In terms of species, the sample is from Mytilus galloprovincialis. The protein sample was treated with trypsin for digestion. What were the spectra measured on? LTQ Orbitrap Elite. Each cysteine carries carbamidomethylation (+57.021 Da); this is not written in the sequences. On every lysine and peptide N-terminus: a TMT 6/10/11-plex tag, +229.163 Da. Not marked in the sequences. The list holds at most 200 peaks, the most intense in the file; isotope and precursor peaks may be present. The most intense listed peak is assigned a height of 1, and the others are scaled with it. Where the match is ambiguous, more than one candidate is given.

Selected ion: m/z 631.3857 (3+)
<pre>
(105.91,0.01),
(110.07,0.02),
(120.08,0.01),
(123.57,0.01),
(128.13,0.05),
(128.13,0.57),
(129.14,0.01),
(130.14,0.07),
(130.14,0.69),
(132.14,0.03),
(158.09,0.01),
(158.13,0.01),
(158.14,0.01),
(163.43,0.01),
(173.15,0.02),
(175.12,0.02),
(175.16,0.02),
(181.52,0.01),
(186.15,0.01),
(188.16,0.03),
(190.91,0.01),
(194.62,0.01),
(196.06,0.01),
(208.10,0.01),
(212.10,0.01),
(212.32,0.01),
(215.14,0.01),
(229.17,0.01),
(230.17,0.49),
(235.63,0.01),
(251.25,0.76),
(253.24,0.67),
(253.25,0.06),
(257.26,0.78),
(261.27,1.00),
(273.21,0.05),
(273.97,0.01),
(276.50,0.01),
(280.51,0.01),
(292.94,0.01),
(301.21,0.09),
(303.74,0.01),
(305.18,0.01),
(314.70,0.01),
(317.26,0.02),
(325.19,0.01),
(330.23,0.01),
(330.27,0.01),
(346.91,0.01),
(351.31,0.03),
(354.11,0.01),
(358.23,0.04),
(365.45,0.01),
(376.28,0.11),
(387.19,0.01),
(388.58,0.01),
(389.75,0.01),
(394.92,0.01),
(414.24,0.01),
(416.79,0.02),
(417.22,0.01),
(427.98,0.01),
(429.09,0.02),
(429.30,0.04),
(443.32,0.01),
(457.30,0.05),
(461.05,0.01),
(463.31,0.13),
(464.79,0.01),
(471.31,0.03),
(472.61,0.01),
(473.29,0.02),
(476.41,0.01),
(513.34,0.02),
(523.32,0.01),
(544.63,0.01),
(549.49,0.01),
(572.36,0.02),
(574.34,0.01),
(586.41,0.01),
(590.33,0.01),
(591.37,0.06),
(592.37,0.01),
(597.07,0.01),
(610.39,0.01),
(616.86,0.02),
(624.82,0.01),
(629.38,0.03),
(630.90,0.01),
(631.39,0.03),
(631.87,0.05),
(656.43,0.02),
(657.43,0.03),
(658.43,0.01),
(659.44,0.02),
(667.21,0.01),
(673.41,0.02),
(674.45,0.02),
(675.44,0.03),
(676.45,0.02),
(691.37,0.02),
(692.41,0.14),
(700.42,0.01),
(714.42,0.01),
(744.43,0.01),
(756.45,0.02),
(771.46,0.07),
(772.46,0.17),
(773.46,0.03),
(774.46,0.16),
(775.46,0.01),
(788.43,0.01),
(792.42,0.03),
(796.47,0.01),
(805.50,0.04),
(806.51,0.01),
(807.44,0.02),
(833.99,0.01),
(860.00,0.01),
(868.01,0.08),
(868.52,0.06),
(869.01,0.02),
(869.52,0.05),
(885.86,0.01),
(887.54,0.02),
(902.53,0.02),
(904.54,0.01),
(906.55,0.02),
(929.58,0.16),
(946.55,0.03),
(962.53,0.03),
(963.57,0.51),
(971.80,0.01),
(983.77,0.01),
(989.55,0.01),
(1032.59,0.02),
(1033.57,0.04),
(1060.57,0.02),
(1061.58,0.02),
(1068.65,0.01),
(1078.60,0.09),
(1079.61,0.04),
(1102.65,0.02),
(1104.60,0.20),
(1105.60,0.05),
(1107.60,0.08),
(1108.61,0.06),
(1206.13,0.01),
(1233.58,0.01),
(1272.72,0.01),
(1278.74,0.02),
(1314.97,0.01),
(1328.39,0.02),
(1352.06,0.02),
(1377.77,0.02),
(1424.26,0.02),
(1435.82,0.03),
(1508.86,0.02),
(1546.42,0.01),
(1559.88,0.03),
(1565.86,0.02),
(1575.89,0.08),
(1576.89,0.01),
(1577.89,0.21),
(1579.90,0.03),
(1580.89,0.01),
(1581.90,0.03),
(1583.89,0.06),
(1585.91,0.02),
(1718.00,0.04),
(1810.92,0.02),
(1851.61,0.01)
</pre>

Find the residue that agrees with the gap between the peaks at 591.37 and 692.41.
Between the peaks lies a gap of 101.04, matching threonine (T), for which the residue mass is 101.05.

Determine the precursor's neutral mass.
Applying (m/z − 1.00728) × 3 yields 1891.135 Da.

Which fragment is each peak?
128.13 → tag reporter
128.13 → tag reporter
129.14 → tag reporter
130.14 → tag reporter
130.14 → tag reporter
230.17 → tag ion
273.21 → a1
301.21 → b1
330.23 → a2
358.23 → b2
376.28 → y1
387.19 → int(N[+0.9840]GTL)
429.30 → a3
457.30 → b3
463.31 → y2
572.36 → int(VKN[+0.9840])
574.34 → y3-NH3
591.37 → y3
592.37 → y3 iso1
629.38 → int(GVKN[+0.9840])
692.41 → y4
796.47 → y11^2+
805.50 → y5
806.51 → y5 iso1
906.55 → y6
929.58 → b5
946.55 → y7-NH3
963.57 → y7
1078.60 → y8

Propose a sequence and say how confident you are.
AGVKN[+0.9840]GTLTQSK
Certainty: 99%